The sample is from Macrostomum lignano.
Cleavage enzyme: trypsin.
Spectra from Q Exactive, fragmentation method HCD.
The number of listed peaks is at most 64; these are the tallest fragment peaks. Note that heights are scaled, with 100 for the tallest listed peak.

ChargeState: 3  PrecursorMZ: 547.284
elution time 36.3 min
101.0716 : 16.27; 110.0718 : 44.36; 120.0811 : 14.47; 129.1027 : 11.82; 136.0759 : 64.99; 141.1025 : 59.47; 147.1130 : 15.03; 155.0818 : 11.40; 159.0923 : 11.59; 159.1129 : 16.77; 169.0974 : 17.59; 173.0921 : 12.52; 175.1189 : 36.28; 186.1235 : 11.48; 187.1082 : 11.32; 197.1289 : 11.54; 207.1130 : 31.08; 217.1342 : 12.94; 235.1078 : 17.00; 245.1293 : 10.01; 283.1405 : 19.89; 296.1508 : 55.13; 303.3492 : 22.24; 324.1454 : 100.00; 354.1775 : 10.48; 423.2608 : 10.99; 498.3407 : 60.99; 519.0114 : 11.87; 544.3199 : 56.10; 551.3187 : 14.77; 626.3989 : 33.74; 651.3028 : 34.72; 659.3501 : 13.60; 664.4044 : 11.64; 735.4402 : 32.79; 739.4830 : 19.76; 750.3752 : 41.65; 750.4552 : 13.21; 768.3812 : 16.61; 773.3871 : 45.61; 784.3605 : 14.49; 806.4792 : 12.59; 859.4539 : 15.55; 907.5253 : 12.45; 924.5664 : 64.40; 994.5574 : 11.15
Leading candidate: HWPFTVVNDGSRPK - 90%
Modified residues: none
Formula: C75H110N22O20
Theoretical neutral mass: 1638.8267 Da
Matched intensity: 39%
Bonds covered: 6 of 13
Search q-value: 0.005
Species: Macrostomum lignano
Order not fixed by the main ion series: H1-W2, P3-V6, G10-P13
Peaks accounted for: y1 +K = 147.1130, y5 = 544.3199, y6 +D = 659.3501, y7 +N = 773.3871, b2 +HW = 324.1454, b6 = 768.3812, y1-H2O = 129.1027, b5-H2O = 651.3028, b6-H2O = 750.3752, a2 = 296.1508, imm(H) = 110.0718, imm(F) = 120.0811, imm(W) = 159.0923